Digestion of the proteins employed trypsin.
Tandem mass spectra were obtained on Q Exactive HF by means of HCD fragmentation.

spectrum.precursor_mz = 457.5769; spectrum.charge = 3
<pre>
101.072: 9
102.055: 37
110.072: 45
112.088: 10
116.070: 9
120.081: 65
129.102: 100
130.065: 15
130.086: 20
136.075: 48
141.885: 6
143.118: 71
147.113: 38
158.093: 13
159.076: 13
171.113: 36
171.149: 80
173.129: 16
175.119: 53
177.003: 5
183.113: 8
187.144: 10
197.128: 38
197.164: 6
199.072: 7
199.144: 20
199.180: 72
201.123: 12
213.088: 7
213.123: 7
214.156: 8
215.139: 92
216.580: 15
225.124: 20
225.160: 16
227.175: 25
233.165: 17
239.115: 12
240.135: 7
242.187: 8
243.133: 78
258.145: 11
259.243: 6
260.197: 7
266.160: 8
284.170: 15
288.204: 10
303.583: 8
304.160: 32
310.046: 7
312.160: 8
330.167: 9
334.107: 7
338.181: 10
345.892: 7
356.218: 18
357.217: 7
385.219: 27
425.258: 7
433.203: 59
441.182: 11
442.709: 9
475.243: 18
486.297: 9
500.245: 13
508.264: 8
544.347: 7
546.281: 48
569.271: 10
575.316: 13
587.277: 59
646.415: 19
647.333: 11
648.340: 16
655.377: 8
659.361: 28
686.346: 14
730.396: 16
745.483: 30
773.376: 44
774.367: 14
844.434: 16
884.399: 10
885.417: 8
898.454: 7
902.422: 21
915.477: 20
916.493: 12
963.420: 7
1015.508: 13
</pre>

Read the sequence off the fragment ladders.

The precursor appears at m/z 457.5769 with charge 3+; its neutral mass is 1369.709 Da.

y ladder (C-terminus first), start = water + proton (19.018):
y1 147.113: +128.095 = K
y2 284.170: +137.057 = H
y3 385.219: +101.049 = T
y4 500.245: +115.026 = D
y5 587.277: +87.032 = S
y6 686.346: +99.069 = V
y7 773.376: +87.030 = S
y8 902.422: +129.046 = E
y9 1015.508: +113.086 = L/I
How far from the last y ion to MH+? 355.21 = a gap of unknown composition

Stepping through the b ions from the N-terminus, beginning from a proton (1.007):
b2 227.175: +226.168 = perhaps L/I + L/I
b3 356.218: +129.043 = E

Putting the steps together: [gap 226.168]ELESVSDTHK. This is not a full sequence. Leu and Ile weigh the same, so both are written L.

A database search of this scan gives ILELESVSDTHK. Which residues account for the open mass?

226.168 = IL (calculated 226.168)
Calculated mass 1369.709 Da; observed 1369.709 Da.

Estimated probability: 0.99
Annotated peaks: 102.055 imm. E, 110.072 imm. H, 129.102 y1-H2O, 130.086 y1-NH3, 147.113 y1, 199.180 a2, 227.175 b2, 266.160 y2-H2O, 284.170 y2, 330.167 LES internal, 356.218 b3, 385.219 y3, 442.709 y8-H2O++, 500.245 y4, 569.271 y5-H2O, 587.277 y5, 686.346 y6, 773.376 y7, 902.422 y8, 1015.508 y9